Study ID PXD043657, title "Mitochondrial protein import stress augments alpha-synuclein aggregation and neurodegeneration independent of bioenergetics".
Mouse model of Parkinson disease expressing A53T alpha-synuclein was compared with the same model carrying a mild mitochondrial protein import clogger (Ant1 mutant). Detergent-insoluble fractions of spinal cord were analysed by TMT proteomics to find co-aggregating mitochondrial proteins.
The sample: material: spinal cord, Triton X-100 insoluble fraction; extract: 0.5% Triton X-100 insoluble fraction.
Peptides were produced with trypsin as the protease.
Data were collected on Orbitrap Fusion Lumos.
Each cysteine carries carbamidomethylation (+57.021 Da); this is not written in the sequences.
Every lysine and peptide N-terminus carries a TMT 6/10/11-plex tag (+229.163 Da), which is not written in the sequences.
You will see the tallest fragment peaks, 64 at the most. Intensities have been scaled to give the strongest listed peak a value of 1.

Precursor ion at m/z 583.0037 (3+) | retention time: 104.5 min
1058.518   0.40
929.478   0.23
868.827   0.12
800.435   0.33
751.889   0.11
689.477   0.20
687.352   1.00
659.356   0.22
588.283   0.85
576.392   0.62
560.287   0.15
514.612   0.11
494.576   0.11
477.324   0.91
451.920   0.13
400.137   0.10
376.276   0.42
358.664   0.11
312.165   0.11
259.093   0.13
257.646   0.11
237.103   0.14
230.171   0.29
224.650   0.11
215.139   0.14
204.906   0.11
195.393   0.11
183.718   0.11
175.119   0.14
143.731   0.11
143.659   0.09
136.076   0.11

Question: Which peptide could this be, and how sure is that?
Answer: GDGEVLEEIVTK
ID confidence: 99%

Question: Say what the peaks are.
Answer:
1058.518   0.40 [b8+]
929.478   0.23 [b7+]
868.827   0.12 [?]
800.435   0.33 [b6+]
751.889   0.11 [?]
689.477   0.20 [y4+]
687.352   1.00 [b5+]
659.356   0.22 [a5+]
588.283   0.85 [b4+]
576.392   0.62 [y3+]
560.287   0.15 [a4+]
514.612   0.11 [?]
494.576   0.11 [?]
477.324   0.91 [y2+]
451.920   0.13 [?]
400.137   0.10 [?]
376.276   0.42 [y1+]
358.664   0.11 [?]
312.165   0.11 [?]
259.093   0.13 [EE internal]
257.646   0.11 [?]
237.103   0.14 [?]
230.171   0.29 [whole tag]
224.650   0.11 [?]
215.139   0.14 [?]
204.906   0.11 [?]
195.393   0.11 [?]
183.718   0.11 [?]
175.119   0.14 [?]
143.731   0.11 [?]
143.659   0.09 [?]
136.076   0.11 [?]

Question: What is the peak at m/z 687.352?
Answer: Assignment for m/z 687.352: b5+, i.e. the first 5 residues (GDGEV), charge 1+.

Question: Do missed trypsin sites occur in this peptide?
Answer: No site was missed.

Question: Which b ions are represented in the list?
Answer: b4, b5, b6, b7 and b8.